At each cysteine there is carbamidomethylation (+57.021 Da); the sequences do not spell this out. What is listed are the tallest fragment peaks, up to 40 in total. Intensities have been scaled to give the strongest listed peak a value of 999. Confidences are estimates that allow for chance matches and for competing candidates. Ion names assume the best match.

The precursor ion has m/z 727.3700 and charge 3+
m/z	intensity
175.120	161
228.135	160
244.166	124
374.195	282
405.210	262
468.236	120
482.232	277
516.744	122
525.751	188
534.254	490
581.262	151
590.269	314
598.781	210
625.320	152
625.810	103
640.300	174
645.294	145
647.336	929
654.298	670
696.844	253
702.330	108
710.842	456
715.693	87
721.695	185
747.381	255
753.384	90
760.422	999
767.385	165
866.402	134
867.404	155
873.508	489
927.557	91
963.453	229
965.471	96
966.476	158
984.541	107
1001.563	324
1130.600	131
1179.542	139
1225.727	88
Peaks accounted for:
  175.120 y1
  374.195 b7++
  405.210 y3
  482.232 b9++
  516.744 b10-H2O++
  525.751 b10++
  534.254 y4
  581.262 b11-H2O++
  590.269 b11++
  645.294 b12-H2O++
  647.336 y5
  654.298 b12++
  702.330 b13-NH3++
  710.842 b13++
  721.695 p-NH3+++
  747.381 b7
  760.422 y6
  767.385 b14++
  873.508 y7
  963.453 b9
  984.541 y8-NH3
  1001.563 y8
  1130.600 y9
  1179.542 b11
Best candidate: PPRSPPDSESEQLLLETER 0.99
Modified residues: none
Calculated monoisotopic mass: 2179.0757 Da
Mass error: +5.7 ppm
Intensity explained: 78%
Bond coverage: 10 of 18
Source protein: Pleckstrin homology domain-containing family O member 1 (PLEKHO1, Q53GL0)
Protein's organism: Homo sapiens
Measured neutral mass: 2179.088 Da
Residues whose order the peaks leave open: P1-D7, S8-E9, T17-E18

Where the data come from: The sample was prepared from Homo sapiens. Fragmentation technique: HCD.